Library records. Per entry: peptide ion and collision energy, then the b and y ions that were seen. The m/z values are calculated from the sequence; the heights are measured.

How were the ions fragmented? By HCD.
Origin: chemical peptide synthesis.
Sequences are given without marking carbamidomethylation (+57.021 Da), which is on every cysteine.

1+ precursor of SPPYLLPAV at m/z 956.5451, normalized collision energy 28
185.092	4	b2
189.123	1	y2
282.145	4	b3
286.176	12	y3
399.260	8	y4
445.208	10	b4
558.292	38	b5
671.376	100	b6
768.429	2	b7
772.460	2	y7
839.466	2	b8
869.513	3	y8

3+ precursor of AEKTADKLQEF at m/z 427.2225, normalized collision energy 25
166.086	100	y1
201.087	14	b2
295.129	3	y2
308.650	1	b6 2+
329.182	3	b3
429.240	3	b8 2+
430.230	5	b4
493.269	14	b9 2+
501.267	4	b5
536.271	2	y4
540.290	17	y9 2+
557.791	27	b10 2+
604.812	9	y10 2+
616.294	9	b6
664.366	4	y5
744.389	3	b7
779.393	3	y6
850.430	2	y7
857.473	3	b8
951.478	6	y8

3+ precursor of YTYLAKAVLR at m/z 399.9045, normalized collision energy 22
175.119	3	y1
229.658	1	y4 2+
265.118	18	b2
288.203	4	y2
293.705	3	y5 2+
329.224	7	y6 2+
370.703	1	b6 2+
385.766	20	y7 2+
387.271	5	y3
406.221	1	b7 2+
428.182	1	b3
458.309	16	y4
467.298	94	y8 2+
517.821	100	y9 2+
541.266	1	b4
586.404	6	y5
612.303	1	b5
657.441	14	y6
770.525	5	y7
811.435	1	b7

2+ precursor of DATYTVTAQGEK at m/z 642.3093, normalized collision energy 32
147.113	16	y1
187.071	44	b2
276.155	2	y2
288.119	48	b3
333.177	21	y3
451.182	4	b4
461.235	14	y4
498.753	4	y9 2+
532.273	26	y5
549.277	3	y10 2+
552.230	5	b5
633.320	80	y6
732.389	54	y7
833.436	100	y8
951.442	4	b9
996.500	39	y9
1097.547	9	y10

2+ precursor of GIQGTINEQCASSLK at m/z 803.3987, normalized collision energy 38
147.113	52	y1
171.113	53	b2
260.197	30	y2
299.171	31	b3
347.229	47	y3
356.193	19	b4
434.261	86	y4
457.241	9	b5
505.298	61	y5
665.329	86	y6
793.387	43	y7
922.430	56	y8
1036.473	100	y9
1149.557	38	y10
1250.604	12	y11
1307.626	40	y12

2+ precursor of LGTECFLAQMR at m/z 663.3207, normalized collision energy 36
171.113	21	b2
175.119	34	y1
272.160	12	b3
306.159	19	y2
434.218	23	y3
505.255	78	y4
618.339	72	y5
765.408	82	y6
925.438	100	y7
1054.481	42	y8
1155.529	9	y9
1212.550	30	y10

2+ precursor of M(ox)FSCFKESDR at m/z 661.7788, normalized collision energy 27
175.119	66	y1
290.146	6	y2
295.111	51	b2
377.178	39	y3
382.143	24	b3
471.211	11	y7 2+
506.221	56	y4
514.727	70	y8 2+
542.174	6	b4
588.261	26	y9 2+
634.315	42	y5
689.242	6	b5
781.384	44	y6
941.415	55	y7
946.380	13	b7
1028.447	100	y8
1148.439	21	b9
1175.515	17	y9

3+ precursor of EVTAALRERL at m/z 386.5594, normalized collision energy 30
132.102	12	y1
229.118	1	b2
287.177	5	y4 2+
288.203	3	y2
343.719	4	y5 2+
379.238	27	y6 2+
414.756	45	y7 2+
417.246	2	y3
465.280	100	y8 2+
514.814	4	y9 2+
757.468	1	y6

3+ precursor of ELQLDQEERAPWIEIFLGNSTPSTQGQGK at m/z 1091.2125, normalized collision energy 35
147.113	8	y1
204.134	10	y2
243.134	16	b2
353.180	20	y7 2+
371.193	13	b3
389.214	28	y4
517.273	10	y5
606.796	7	b10 2+
618.321	12	y6
705.353	5	y7
748.362	14	b12 2+
802.405	100	y8
804.904	10	b13 2+
869.426	18	b14 2+
903.453	16	y9
990.485	11	y10
1104.528	9	y11
1141.548	12	b9
1161.549	26	y12
1212.585	20	b10
1274.634	12	y13
1309.638	5	b11
1421.702	8	y14
1608.802	9	b13
1737.844	6	b14

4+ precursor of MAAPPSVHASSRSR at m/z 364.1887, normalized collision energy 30
169.100	2	y4 3+
175.119	12	y1
203.085	9	b2
267.476	3	y7 3+
274.122	2	b3
332.180	7	y6 2+
361.860	23	y10 3+
394.211	25	y11 3+
400.710	12	y7 2+
450.244	9	y8 2+
493.760	27	y9 2+
542.286	100	y10 2+
590.813	15	y11 2+
592.316	3	y5
663.353	5	y6
800.412	1	y7